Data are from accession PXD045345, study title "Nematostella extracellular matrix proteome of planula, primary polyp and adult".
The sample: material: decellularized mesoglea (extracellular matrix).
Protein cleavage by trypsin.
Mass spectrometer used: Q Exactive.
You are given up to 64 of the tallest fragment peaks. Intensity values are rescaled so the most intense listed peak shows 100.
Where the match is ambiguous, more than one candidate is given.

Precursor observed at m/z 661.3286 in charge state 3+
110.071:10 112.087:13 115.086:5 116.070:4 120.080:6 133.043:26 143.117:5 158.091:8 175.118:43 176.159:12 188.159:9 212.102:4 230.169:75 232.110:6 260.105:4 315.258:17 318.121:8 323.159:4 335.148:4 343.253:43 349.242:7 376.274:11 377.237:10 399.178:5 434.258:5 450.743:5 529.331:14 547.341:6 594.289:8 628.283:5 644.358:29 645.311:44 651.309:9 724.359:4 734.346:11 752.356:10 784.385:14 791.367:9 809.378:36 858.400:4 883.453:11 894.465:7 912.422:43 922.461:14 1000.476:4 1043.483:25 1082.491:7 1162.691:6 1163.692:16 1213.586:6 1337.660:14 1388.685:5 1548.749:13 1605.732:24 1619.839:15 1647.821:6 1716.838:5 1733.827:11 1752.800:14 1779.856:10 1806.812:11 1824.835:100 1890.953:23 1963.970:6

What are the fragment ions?
ion	m/z
y1 +R	175.12
y2 +C(cam)	335.15
y5 +PNV	645.31
y5 2+	323.16
y7 2+ +VR	450.74
y12	1388.69
y14 +GC(cam)	1605.73
b1 +(tmt)-F	377.24
b2 +G	434.26
b3 +C(cam)	594.29
b4 +G	651.31
b5 +T	752.36
b6 +G	809.38
b7 +I	922.46
b8 +C(cam)	1082.49
b10 +VR	1337.66
b12 +PN	1548.75
b13 +V	1647.82
y1-NH3	158.09
y2-NH3	318.12
y5-NH3	628.28
y6-NH3	784.39
y7-NH3	883.45
y8-NH3	1043.48
y10-NH3	1213.59
b5-H2O	734.35
b6-H2O	791.37
a1	349.24
a5	724.36
a7	894.47
imm(R-NH3)	112.09
imm(F)	120.08
imm(C(cam))	133.04
tag ion	230.17

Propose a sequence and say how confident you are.
(tmt)-FGC(cam)GTGIC(cam)VRPNVC(cam)R
Certainty: almost certain, 99%